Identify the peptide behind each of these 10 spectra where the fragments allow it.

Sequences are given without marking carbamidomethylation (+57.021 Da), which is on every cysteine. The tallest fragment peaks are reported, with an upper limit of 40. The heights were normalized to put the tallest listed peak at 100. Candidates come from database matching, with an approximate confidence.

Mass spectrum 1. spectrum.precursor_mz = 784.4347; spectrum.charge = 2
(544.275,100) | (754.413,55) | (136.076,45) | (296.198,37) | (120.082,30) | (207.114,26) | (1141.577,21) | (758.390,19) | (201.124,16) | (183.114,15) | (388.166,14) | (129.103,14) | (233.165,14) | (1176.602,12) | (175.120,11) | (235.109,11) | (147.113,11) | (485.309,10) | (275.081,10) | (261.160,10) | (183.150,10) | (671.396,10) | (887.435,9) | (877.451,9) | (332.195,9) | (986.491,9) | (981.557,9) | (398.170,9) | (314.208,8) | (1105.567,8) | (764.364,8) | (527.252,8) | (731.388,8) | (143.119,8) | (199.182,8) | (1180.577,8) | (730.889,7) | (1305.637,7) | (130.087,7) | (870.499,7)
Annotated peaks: y1+ +K = 147.11, y3+ +NA = 332.20, y5+ +PD = 544.28, y7+ +PI = 754.41, y10+ +CNL = 1141.58, b2+ +VT = 201.12, b3+ +L = 314.21, y1-H2O+ = 129.10, y1-NH3+ = 130.09, y5-NH3+ = 527.25, b2-H2O+ = 183.11, b3-H2O+ = 296.20, int. CN = 275.08, int. ICN = 388.17, int. PDNA = 398.17
Sequences that fit:
  VTLICNLPIPDNAK | high

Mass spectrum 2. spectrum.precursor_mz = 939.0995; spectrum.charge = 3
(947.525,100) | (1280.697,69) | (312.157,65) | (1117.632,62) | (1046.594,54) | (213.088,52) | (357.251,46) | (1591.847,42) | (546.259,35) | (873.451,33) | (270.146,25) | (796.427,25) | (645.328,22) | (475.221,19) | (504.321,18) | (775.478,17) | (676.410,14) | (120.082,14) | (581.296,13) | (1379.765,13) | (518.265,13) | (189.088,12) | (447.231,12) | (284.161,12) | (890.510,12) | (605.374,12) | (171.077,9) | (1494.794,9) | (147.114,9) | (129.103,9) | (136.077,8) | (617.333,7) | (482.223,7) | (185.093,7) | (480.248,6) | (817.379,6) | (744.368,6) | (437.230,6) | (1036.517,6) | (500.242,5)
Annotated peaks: y1+ +K = 147.11, y8+ = 873.45, y8++ = 437.23, y9+ +Y = 1036.52, y1-H2O+ = 129.10, immonium F = 120.08, immonium Y = 136.08
Sequences that fit:
  GENDAAAMESPVFAGANFYPPANEAFK | low

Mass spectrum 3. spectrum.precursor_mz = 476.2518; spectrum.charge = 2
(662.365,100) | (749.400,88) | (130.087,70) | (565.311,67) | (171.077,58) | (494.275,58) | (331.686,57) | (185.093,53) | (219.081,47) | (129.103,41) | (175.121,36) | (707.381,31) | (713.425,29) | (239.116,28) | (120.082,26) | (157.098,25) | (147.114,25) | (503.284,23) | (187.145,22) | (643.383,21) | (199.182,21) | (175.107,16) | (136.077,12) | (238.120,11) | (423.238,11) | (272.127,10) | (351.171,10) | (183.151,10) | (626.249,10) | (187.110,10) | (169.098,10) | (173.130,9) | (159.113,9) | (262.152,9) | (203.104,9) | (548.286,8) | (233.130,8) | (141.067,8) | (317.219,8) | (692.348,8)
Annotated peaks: y1+ +R = 175.12, y3+ +FT = 423.24, y4+ +A = 494.28, y5+ +A = 565.31, y6+ +P = 662.37, y6++ = 331.69, y7+ +S = 749.40, b2+ +TT = 203.10, y5-NH3+ = 548.29, b2-H2O+ = 185.09, b3-H2O+ = 272.13, a2+ = 175.11, int. PA = 169.10, immonium F = 120.08
Sequences that fit:
  TTSPAAFTR | high

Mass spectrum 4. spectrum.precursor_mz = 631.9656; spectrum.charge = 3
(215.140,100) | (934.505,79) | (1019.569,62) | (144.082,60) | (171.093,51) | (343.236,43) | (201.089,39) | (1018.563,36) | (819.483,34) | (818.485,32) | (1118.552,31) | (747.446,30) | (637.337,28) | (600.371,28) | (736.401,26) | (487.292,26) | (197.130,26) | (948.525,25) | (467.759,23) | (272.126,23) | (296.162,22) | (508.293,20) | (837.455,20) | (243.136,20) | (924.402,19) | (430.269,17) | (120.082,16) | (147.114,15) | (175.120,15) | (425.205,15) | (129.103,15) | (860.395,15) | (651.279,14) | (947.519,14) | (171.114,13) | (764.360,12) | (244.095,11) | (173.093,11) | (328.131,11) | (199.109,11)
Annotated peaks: y1+ +K = 147.11, y5+ = 651.28, y6+ +L = 764.36, y7+ +C = 924.40, b2+ +NE = 244.10, y1-H2O+ = 129.10, y7-CH4SO+ = 860.40
Sequences that fit:
  NEDGVSIAALCLM[+15.9949]NQDK | fairly high

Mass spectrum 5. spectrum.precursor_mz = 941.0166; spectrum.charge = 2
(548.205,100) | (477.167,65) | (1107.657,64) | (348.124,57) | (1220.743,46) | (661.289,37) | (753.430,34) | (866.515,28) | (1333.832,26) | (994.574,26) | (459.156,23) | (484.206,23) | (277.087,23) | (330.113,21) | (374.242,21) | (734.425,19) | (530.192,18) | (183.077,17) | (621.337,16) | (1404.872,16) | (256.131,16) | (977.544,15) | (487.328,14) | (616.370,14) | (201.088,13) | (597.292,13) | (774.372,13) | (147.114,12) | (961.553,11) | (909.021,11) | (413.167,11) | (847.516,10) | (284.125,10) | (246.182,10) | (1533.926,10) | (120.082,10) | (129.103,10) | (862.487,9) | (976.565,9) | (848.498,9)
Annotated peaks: y1+ +K = 147.11, y2+ +V = 246.18, y4+ +GA = 374.24, y5+ +I = 487.33, y6+ +E = 616.37, y7+ +H = 753.43, y8+ +L = 866.52, y9+ +Q = 994.57, y10+ +L = 1107.66, y11+ +I = 1220.74, y12+ +L = 1333.83, y13+ +A = 1404.87, b2+ +[+42.0106]-SA = 201.09, b3+ +M[+15.9949] = 348.12, b4+ +E = 477.17, b5+ +A = 548.21, b6+ +L = 661.29, b7+ +I = 774.37, y1-H2O+ = 129.10, y8-H2O+ = 848.50, y9-H2O+ = 976.57, y9-NH3+ = 977.54, b2-H2O+ = 183.08, b3-CH4SO+ = 284.13, b3-H2O+ = 330.11, b4-CH4SO+ = 413.17, b4-H2O+ = 459.16, b5-CH4SO+ = 484.21, b5-H2O+ = 530.19, b6-CH4SO+ = 597.29, p-CH4SO++ = 909.02, int. M[+15.9949]E = 277.09
Sequences that fit:
  [+42.0106]-SAM[+15.9949]EALILQLHEIGAVK | high

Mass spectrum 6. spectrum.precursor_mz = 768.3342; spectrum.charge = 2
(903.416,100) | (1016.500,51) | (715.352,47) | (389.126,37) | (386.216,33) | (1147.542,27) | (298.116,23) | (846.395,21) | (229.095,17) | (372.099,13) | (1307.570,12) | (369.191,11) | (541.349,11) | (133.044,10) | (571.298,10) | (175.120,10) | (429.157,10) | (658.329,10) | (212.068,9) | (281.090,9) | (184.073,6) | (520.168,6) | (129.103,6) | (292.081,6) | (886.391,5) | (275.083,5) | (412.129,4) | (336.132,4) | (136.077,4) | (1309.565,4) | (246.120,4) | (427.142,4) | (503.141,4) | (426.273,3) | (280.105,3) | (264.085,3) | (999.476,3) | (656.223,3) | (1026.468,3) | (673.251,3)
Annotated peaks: y1+ +R = 175.12, y3+ +PN = 386.22, y5+ +GQ = 571.30, y6+ +S = 658.33, y7+ +G = 715.35, y8+ +M = 846.40, y9+ +G = 903.42, y10+ +L = 1016.50, y11+ +M = 1147.54, y12+ +C = 1307.57, b2+ +NN = 229.10, b3+ +C = 389.13, b4+ +M = 520.17, y3-NH3+ = 369.19, y9-NH3+ = 886.39, y10-NH3+ = 999.48, b2-NH3+ = 212.07, b3-NH3+ = 372.10, b4-NH3+ = 503.14, b6-NH3+ = 673.25, int. CM-CO = 264.09, int. NC = 275.08, int. CM = 292.08, immonium C(cam) = 133.04
Sequences that fit:
  NNCMLGMGSGQPNR | high

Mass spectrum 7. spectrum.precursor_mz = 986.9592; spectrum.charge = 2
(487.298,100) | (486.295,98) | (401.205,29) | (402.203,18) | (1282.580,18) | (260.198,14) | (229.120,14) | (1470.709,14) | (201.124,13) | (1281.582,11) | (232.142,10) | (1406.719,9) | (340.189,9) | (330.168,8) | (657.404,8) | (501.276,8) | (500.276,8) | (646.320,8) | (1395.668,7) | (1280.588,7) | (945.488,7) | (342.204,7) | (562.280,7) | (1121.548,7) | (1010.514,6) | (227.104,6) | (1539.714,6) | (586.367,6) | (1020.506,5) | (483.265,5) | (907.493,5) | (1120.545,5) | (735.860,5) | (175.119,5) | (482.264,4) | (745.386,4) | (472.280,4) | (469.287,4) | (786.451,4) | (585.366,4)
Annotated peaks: y1+ +R = 175.12, y8+ = 945.49, y13+ = 1470.71, y13++ = 735.86
Sequences that fit:
  ESASQPAENNPAM[+15.9949]DLINR | low

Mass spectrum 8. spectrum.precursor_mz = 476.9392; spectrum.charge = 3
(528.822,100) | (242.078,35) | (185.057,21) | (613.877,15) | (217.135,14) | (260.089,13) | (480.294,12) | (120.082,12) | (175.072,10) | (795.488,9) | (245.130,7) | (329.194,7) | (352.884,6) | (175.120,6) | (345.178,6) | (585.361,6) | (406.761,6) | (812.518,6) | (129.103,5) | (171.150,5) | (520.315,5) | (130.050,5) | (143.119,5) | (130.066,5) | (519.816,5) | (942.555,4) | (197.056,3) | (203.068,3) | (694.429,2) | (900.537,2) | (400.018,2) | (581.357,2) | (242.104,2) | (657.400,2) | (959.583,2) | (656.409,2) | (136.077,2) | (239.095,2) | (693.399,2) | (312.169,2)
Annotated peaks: y1+ +R = 175.12, y3+ +PG = 329.19, y7+ = 812.52, y7++ = 406.76, y8+ +F = 959.58, y8++ = 480.29, y9++ +P = 528.82, y10++ +L = 585.36, y11++ +G = 613.88, y12++ +S = 657.40, b2+ +DS = 203.07, b3+ +G = 260.09, y3-NH3+ = 312.17, y5-NH3+ = 581.36, y6-NH3+ = 694.43, y7-NH3+ = 795.49, y8-NH3+ = 942.56, y9-H2O++ = 519.82, y9-NH3++ = 520.32, b2-H2O+ = 185.06, b3-H2O+ = 242.08, a2+ = 175.07, int. PF-CO = 217.14, int. PF = 245.13, immonium F = 120.08
Sequences that fit:
  DSGLPFTIIRPGR | high

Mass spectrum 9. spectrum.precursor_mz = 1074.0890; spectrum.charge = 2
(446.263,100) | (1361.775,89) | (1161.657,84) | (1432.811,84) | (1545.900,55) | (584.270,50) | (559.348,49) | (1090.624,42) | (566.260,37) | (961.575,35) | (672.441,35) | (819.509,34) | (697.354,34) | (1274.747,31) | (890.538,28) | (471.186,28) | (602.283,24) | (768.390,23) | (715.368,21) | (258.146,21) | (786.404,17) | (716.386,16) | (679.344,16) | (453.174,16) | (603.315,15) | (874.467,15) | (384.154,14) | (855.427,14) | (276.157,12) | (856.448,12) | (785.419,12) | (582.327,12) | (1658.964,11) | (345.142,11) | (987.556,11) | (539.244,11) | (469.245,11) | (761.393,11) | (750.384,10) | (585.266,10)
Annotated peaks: y2+ +EK = 276.16, y4+ +GL = 446.26, y5+ +I = 559.35, y6+ +L = 672.44, y7+ +F = 819.51, y8+ +A = 890.54, y9+ +A = 961.58, y10+ +E = 1090.62, y11+ +A = 1161.66, y12+ +L = 1274.75, y13+ +S = 1361.78, y14+ +A = 1432.81, y15+ +L = 1545.90, y16+ +L = 1658.96, b4+ = 345.14, b7+ +GSL = 602.28, b8+ +L = 715.37, b9+ +A = 786.40, y2-H2O+ = 258.15, b5-H2O+ = 384.15, b6-H2O+ = 471.19, b7-H2O+ = 584.27, b8-H2O+ = 697.35, b9-H2O+ = 768.39, b10-H2O+ = 855.43
Sequences that fit:
  DAGTGSLLASLAEAAFLIGLEK | high

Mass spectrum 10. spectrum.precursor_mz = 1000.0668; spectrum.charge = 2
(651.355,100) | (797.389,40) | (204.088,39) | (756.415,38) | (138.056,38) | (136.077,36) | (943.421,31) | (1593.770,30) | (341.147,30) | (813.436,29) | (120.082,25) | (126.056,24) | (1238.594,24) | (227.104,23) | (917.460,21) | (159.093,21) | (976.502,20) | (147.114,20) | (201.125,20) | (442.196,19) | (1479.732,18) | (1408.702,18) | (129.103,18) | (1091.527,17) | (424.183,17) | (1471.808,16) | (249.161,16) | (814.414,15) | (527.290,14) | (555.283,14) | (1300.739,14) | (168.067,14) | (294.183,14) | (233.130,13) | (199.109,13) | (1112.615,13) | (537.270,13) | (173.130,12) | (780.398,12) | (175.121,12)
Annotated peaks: y1+ +K = 147.11, y12+ = 1300.74, y1-H2O+ = 129.10, y10-H2O+ = 1112.62, immonium F = 120.08
Sequences that fit:
  ASVQTLVAVEPEPVFVSVK | low
  PLAASSASKRTLVPALNM[+15.9949]R | very low
More than one peptide fits the precursor and some of the fragments.

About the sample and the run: The specimen is from Arabidopsis thaliana. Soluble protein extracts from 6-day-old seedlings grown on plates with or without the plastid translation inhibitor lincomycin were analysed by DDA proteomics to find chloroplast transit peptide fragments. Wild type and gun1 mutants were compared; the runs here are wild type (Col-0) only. Proteolytic enzyme: trypsin. Instrument of acquisition: Q Exactive.